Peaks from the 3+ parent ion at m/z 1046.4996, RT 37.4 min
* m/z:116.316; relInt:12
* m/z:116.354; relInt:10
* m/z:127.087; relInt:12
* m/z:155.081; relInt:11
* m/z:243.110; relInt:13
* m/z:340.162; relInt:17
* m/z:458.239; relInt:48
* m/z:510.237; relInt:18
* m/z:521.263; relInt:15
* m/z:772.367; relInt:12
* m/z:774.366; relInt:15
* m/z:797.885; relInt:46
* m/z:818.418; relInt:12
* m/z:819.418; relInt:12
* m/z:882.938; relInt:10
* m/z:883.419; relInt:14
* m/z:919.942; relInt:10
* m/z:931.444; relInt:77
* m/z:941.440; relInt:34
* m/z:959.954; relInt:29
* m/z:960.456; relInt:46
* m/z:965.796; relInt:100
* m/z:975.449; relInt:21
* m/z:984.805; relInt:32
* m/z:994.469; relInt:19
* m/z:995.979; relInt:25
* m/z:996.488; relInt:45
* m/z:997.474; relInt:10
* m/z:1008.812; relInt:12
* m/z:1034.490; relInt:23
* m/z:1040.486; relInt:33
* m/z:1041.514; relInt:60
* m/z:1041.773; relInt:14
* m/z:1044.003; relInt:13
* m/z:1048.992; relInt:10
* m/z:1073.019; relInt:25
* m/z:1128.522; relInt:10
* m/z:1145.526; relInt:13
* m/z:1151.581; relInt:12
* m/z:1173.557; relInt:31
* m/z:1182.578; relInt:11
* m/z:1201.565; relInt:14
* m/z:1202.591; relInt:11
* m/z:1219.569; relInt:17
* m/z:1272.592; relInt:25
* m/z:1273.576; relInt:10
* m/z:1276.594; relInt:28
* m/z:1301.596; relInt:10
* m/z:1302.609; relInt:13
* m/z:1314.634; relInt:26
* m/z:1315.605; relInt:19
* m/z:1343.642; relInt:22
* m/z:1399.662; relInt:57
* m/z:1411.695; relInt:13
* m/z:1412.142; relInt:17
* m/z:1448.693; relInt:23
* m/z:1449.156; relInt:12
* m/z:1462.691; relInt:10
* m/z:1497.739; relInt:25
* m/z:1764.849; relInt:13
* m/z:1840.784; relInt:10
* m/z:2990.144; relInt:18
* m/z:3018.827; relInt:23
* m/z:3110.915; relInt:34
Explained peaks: 458.239 = y4, 774.366 = y7 +QGM, 1041.514 = y10 +PGL, 521.263 = y10²⁺, 1272.592 = y13 +SGS, 1343.642 = y14 +A, 1497.739 = y16 +PG, 797.885 = y17²⁺ +P, 1764.849 = y19 +P[Oxidation]G, 931.444 = y20²⁺ +P, 959.954 = y21²⁺ +G, 1044.003 = y23²⁺ +PA, 1314.634 = y29²⁺, 1399.662 = y31²⁺ +P[Oxidation]G, 984.805 = y33³⁺ +GP, 243.110 = b4, 340.162 = b5 +P, 510.237 = b7 +P[Oxidation]G, 994.469 = b12, 1219.569 = b15 +GPA, 1276.594 = b16 +G, 772.367 = b19²⁺ +PP[Oxidation]G, 1048.992 = b26²⁺, 1182.578 = b29²⁺ +PGL, 1201.565 = b15-H2O, 1173.557 = b29-H2O²⁺, 1040.486 = precursor-H2O³⁺, 127.087 = internal GP-CO, 155.081 = internal GP, 960.456 = y21²⁺+i
Putative peptide: GGAGPP[Oxidation]GP[Oxidation]EGGKGPAGPP[Oxidation]GPPGASGSPGLQGMPGER - very low

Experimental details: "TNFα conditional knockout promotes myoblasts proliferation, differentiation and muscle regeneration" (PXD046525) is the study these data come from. The sample analysed here came from Mus musculus. Experimental condition: material: primary myoblasts; genotype: floxed control (Tnf flox); time: 2 days differentiation; extract: nuclear protein fraction. The protease here was trypsin. Recorded with HCD fragmentation (instrument: Orbitrap Exploris 480).